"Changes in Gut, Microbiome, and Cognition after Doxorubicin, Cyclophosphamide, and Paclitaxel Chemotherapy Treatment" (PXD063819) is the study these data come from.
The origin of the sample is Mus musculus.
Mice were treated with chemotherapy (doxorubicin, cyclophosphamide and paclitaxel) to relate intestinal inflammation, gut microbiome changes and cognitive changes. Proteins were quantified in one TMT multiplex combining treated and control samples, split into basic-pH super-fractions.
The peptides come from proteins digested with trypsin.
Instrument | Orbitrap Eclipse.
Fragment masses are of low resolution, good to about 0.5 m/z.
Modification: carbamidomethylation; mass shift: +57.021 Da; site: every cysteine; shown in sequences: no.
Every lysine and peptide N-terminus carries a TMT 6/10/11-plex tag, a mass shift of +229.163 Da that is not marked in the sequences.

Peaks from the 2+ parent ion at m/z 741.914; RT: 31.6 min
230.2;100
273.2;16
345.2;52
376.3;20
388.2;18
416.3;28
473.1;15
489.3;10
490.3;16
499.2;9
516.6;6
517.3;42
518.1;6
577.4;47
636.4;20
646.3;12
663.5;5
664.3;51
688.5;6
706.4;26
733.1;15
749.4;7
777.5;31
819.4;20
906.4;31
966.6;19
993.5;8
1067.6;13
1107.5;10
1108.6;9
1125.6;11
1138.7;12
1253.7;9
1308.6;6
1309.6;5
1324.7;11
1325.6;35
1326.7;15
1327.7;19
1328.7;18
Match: DATFLESNK
Match confidence: 99%
Other candidates: none close
Molecular formula: C60[13C]8H109N13[15N]2O21 | Intensity explained: 66% | Bonds covered: 8 of 8 | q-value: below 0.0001 | From protein: Hephaestin (Heph, Q9Z0Z4) | Residues: 954-962 | Protein's organism: Mus musculus | Order not shown by the fragments: none
Explained peaks: 376.3 is y1 +K | 490.3 is y2 +N | 577.4 is y3 +S | 706.4 is y4 +E | 819.4 is y5 +L | 966.6 is y6 +F | 1067.6 is y7 +T | 1138.7 is y8 +A | 345.2 is b1 +D | 416.3 is b2 +A | 517.3 is b3 +T | 664.3 is b4 +F | 777.5 is b5 +L | 906.4 is b6 +E | 993.5 is b7 +S | 1107.5 is b8 +N | 688.5 is y4-H2O | 499.2 is b3-H2O | 646.3 is b4-H2O | 388.2 is a2 | 489.3 is a3 | 636.4 is a4 | 749.4 is a5 | 733.1 is precursor-H2O 2+ | 1108.6 is b8 M+1